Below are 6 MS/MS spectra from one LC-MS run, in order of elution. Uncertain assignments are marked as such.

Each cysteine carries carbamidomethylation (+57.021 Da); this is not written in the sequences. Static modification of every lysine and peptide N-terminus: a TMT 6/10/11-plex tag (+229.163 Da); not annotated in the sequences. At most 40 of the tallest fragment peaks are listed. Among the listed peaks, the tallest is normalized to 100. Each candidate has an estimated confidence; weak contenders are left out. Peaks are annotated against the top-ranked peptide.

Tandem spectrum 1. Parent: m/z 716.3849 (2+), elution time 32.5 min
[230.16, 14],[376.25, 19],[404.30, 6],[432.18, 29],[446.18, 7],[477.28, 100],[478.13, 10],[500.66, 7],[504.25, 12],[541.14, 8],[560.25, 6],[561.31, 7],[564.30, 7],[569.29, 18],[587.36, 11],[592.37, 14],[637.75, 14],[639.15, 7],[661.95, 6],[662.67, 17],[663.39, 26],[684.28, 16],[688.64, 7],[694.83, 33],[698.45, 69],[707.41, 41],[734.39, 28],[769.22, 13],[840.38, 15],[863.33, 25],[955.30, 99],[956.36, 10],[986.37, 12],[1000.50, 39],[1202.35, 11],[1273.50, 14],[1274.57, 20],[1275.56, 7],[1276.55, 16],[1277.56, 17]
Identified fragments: 376.25 is y1 +K, 477.28 is y2 +T, 592.37 is y3 +D, 663.39 is y4 +A, 734.39 is y5 +A, 863.33 is y6 +E, 1000.50 is y7 +H, 500.66 is y7 2+, 432.18 is b1 +W(+15.99), 569.29 is b2 +H, 698.45 is b3 +E, 769.22 is b4 +A, 840.38 is b5 +A, 955.30 is b6 +D, 404.30 is a1, 541.14 is a2, 707.41 is precursor-H2O 2+, 478.13 is y2 iso1, 956.36 is b6 iso1
Proposed peptide: W(+15.99)HEAADTK (good)

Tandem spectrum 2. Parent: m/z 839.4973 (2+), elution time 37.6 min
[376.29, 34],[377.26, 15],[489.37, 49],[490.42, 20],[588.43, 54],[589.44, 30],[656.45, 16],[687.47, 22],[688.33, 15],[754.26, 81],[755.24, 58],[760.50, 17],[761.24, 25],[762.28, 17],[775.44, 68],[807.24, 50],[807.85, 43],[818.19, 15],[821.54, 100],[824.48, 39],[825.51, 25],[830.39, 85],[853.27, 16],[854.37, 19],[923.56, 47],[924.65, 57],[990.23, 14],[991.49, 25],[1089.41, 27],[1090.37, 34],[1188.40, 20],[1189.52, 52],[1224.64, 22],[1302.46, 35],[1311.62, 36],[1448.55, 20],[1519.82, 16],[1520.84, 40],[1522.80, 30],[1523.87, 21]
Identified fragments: 376.29 is y1 +K, 489.37 is y2 +L, 588.43 is y3 +V, 687.47 is y4 +V, 824.48 is y5 +H, 923.56 is y6 +V, 1224.64 is y9 +GQ(+0.98)D, 1311.62 is y10 +S, 656.45 is y10 2+, 854.37 is b6, 991.49 is b7 +H, 1090.37 is b8 +V, 1189.52 is b9 +V, 1302.46 is b10 +L, 830.39 is precursor-H2O 2+, 490.42 is y2 iso1, 825.51 is y5 iso1
Proposed peptide: HSGQ(+0.98)DVHVVLK (tentative) / HSGQDVHVVLK via the M+1 peak (speculative)
The extra dalton could be deamidation or an isotope peak.

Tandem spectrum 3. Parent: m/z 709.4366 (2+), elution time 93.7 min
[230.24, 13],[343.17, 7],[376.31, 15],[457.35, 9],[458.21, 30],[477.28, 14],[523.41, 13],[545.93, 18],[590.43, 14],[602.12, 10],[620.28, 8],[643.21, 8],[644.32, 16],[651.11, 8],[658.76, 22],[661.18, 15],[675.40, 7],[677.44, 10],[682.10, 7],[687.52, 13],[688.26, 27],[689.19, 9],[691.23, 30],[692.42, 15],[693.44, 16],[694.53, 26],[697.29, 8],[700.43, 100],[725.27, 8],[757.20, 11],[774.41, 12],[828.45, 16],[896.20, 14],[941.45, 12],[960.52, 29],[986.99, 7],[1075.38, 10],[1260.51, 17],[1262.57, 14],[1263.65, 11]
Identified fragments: 376.31 is y1 +K, 477.28 is y2 +T, 590.43 is y3 +I, 774.41 is y5 +LA, 960.52 is y7 +GE, 343.17 is b1 +L, 458.21 is b2 +D, 644.32 is b4 +GE, 828.45 is b6 +LA, 941.45 is b7 +I, 700.43 is precursor-H2O 2+
Proposed peptide: LDGELAITK (firm)

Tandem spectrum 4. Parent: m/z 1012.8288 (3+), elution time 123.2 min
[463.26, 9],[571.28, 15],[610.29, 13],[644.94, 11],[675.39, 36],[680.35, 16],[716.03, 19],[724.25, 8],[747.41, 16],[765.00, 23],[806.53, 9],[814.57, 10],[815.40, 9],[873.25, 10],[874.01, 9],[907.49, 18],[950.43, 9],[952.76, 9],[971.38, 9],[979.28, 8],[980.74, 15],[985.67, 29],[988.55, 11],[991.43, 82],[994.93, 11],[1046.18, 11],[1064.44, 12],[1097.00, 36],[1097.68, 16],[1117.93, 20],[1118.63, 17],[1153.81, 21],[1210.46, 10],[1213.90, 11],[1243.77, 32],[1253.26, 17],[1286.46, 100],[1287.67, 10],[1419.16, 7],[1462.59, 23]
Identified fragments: 463.26 is y2 +SK, 610.29 is y3 +F, 747.41 is y4 +H, 814.57 is y11 2+, 724.25 is b4, 950.43 is b6 +LL, 1064.44 is b7 +N, 1213.90 is y18 2+ or b18 2+
Proposed peptide: EYSDLLNTQDM(+15.99)YNDDLIHFSK via the M+1 peak (good)

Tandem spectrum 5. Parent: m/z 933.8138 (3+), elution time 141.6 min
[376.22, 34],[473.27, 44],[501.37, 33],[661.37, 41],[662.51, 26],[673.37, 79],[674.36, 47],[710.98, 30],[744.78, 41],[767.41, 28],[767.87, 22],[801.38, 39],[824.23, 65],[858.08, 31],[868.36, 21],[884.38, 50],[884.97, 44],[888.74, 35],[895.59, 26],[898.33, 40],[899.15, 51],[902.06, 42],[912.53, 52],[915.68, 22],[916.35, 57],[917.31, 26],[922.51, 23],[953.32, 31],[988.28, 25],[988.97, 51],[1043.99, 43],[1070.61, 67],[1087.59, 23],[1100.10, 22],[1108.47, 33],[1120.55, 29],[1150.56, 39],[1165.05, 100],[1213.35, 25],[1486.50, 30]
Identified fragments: 376.22 is y1 +K, 673.37 is y4 +PEA, 1070.61 is y17 2+, 1120.55 is b8, 884.38 is b14 2+
Proposed peptide: GPFELEAFYSDPQGVPYPEAK (speculative) / R(+0.98)NGSGINPYCALIEEAYGLDK (speculative) / RN(+0.98)GSGINPYCALIEEAYGLDK (speculative)

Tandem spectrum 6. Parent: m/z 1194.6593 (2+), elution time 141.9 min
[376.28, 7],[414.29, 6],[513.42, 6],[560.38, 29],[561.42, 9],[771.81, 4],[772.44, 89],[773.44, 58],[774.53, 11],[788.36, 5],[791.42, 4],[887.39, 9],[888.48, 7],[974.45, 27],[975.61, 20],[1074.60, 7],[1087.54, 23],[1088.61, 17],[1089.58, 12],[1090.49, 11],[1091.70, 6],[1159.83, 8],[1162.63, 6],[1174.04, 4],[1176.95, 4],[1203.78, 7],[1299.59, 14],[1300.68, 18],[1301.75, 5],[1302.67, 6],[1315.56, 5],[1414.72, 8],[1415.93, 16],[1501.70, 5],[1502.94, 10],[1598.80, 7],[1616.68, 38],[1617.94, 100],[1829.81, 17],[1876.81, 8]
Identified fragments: 376.28 is y1 +K, 560.38 is y3 +AL, 887.39 is y6 +DPD, 1414.72 is y10, 1616.68 is y12 +SD, 414.29 is b2 +IA, 513.42 is b3 +V, 974.45 is b8, 1087.54 is b9 +L, 1299.59 is b11 +VI, 1501.70 is b12 +W(+15.99), 772.44 is y5 or b6, 561.42 is y3 iso1, 975.61 is b8 iso1, 1088.61 is b9 iso1
Proposed peptide: IAVGSDSDLVIW(+15.99)DPDALK (good)

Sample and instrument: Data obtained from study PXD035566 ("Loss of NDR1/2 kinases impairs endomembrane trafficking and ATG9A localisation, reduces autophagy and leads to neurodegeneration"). Sample organism: Mus musculus. The study asks how loss of the kinases NDR1 and NDR2 in neurons affects brain proteostasis, endocytosis and autophagy. Hippocampi from five neuron-specific Ndr1/2 double knockout mice and five control littermates at postnatal day 20 were TMT 10-plex labelled and analysed for total proteome and phosphoproteome. Only two runs are deposited: one high-pH fraction of the total proteome acquired with two fragmentation methods. The sample: strain: C57BL/6J background; material: hippocampus; time: postnatal day 20; extract: total proteome (phospho-enrichment flow-through), high-pH reversed-phase fraction; tmt mix: 5 control and 5 Ndr1/2 double knockout hippocampi; fraction: high-pH fraction 4. Cleaved with trypsin. Fragment spectra were generated by CID and measured on Orbitrap Eclipse. MS2 resolution: low (0.5 m/z tolerance).